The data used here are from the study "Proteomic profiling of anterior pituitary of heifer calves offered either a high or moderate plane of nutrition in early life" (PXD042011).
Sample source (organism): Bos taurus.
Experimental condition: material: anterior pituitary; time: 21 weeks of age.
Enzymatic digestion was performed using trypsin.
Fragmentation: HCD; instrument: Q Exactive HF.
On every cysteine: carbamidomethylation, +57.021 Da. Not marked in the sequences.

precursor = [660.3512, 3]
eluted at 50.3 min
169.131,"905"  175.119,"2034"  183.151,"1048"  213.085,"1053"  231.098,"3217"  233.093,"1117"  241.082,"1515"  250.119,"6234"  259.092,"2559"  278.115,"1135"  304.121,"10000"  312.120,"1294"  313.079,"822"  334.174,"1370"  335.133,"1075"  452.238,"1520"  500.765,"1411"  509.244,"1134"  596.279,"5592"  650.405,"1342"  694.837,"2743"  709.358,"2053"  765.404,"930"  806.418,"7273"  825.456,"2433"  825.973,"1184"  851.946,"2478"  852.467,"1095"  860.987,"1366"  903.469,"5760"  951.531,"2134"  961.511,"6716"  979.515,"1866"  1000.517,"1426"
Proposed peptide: EEAPSLRPVPPPISGGGYR
Estimated probability: 99%
Modifications: none; Elemental formula: C88H139N25O27; Monoisotopic mass: 1978.0272 Da; Matched intensity: 64%; Precursor neutral mass: 1978.032 Da
Interpreted peaks:
169.131,"905"[?]  175.119,"2034"[y(1)+]  183.151,"1048"[?]  213.085,"1053"[?]  231.098,"3217"[a(2)+]  233.093,"1117"[?]  241.082,"1515"[b(2)-H2O+]  250.119,"6234"[?]  259.092,"2559"[b(2)+]  278.115,"1135"[internal GGY]  304.121,"10000"[?]  312.120,"1294"[b(3)-H2O+]  313.079,"822"[?]  334.174,"1370"[?]  335.133,"1075"[internal GGGY]  452.238,"1520"[y(9)++]  500.765,"1411"[y(10)++]  509.244,"1134"[y(5)+]  596.279,"5592"[y(6)+]  650.405,"1342"[?]  694.837,"2743"[?]  709.358,"2053"[y(7)+]  765.404,"930"[?]  806.418,"7273"[y(8)+]  825.456,"2433"[y(16)++]  825.973,"1184"[?]  851.946,"2478"[?]  852.467,"1095"[y(17)-NH3++]  860.987,"1366"[y(17)++]  903.469,"5760"[y(9)+]  951.531,"2134"[a(9)+]  961.511,"6716"[b(9)-H2O+]  979.515,"1866"[b(9)+]  1000.517,"1426"[y(10)+]